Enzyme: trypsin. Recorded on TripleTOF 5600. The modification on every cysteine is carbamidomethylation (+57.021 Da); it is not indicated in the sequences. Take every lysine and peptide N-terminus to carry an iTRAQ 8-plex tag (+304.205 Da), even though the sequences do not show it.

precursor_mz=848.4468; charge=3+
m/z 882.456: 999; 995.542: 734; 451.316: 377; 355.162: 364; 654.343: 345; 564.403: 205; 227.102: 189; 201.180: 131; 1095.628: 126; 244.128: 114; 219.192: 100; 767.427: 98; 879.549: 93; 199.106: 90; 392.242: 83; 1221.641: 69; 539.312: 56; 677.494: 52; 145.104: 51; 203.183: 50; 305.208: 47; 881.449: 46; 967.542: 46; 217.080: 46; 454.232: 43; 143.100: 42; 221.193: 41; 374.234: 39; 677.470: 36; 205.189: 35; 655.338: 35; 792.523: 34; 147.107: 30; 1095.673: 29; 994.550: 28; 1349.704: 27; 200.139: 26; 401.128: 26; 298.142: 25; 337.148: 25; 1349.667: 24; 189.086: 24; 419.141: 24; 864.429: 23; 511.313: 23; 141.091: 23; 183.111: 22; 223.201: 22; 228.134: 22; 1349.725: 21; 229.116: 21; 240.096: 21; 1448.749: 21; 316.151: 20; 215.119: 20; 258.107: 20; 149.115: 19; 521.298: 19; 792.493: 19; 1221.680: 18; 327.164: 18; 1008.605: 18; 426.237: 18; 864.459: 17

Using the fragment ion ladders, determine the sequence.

The precursor appears at m/z 848.4468 with charge 3+; its neutral mass is 2542.319 Da.

The y ions, taken from the C-terminus, build up from water plus a proton (19.018):
y1 451.316: +432.298 = K(+304.21)
y2 564.403: +113.087 = L/I
y3 677.494: +113.091 = L/I
y4 792.523: +115.029 = D
y5 879.549: +87.026 = S
y6 1008.605: +129.056 = E
y7 1095.628: +87.023 = S
The last y ion falls 1447.70 short of MH+, which corresponds to an unresolved gap

b ladder (N-terminus first), start = proton (1.007):
b1 392.242: +391.235 = S with the terminal +304.21
b2 539.312: +147.070 = F
b3 654.343: +115.031 = D
b4 767.427: +113.084 = L/I
b5 882.456: +115.029 = D
b6 995.542: +113.086 = L/I
b8 1221.641: +226.099 = perhaps E + P (order unknown)
b9 1349.704: +128.063 = Q

Given the precursor mass, the b ion at 1349.704 and the y ion at 1095.628 break bonds that are 99.00 apart: V

Together the steps give SFDLDL<gap 226.099>QVSESDLLK, with each open stretch written as its mass. L is written for L/I.

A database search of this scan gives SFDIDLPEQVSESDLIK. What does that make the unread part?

226.099 = PE (calculated 226.095)
Calculated mass 2542.363 Da; observed 2542.319 Da.

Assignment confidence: confident, 99%
Identified fragments: 882.456 (b(5)+) | 995.542 (b(6)+) | 451.316 (y(1)+) | 355.162 (int. PEQ) | 654.343 (b(3)+) | 564.403 (y(2)+) | 227.102 (int. PE) | 1095.628 (y(7)+) | 767.427 (b(4)+) | 879.549 (y(5)+) | 392.242 (b(1)+) | 1221.641 (b(8)+) | 539.312 (b(2)+) | 677.494 (y(3)+) | 967.542 (a(6)+) | 454.232 (int. PEQV) | 792.523 (y(4)+) | 1349.704 (b(9)+) | 200.139 (int. QV-CO) | 298.142 (int. VSE-H2O) | 419.141 (int. SESD) | 864.429 (b(5)-H2O+) | 511.313 (a(2)+) | 228.134 (int. QV) | 1448.749 (b(10)+) | 316.151 (int. VSE) | 258.107 (int. EQ) | 521.298 (b(2)-H2O+) | 1008.605 (y(6)+)